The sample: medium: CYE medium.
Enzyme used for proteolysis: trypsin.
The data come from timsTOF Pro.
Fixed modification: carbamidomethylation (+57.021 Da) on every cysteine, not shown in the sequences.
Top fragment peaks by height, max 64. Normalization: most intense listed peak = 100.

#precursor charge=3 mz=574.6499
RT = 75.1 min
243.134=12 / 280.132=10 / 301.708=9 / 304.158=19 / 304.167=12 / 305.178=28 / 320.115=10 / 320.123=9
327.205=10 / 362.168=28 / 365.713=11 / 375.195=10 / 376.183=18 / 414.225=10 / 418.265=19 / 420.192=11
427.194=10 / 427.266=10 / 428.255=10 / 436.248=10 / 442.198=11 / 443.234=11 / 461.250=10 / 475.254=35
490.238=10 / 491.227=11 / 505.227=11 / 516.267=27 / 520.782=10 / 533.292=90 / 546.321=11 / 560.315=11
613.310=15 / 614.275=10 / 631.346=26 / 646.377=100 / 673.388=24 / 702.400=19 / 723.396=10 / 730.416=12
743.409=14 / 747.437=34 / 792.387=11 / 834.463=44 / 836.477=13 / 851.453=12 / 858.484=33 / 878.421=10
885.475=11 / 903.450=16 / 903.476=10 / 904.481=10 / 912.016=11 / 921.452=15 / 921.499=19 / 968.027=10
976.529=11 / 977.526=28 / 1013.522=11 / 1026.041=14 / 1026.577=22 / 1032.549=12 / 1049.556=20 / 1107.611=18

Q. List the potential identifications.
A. VVIDFVGASSTIDLGTK
Match confidence: 99%
Other possibilities: -

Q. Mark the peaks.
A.
FVG internal 304.17
y3 305.18
y4 418.27
y9++ 461.25
VIDF internal 475.25
y5-NH3 516.27
y5 533.29
y6 646.38
b6 673.39
b7 730.42
y7 747.44
y8 834.46
y9-H2O 903.48
y9-H2O isotope 904.48
y9 921.50
y11 1049.56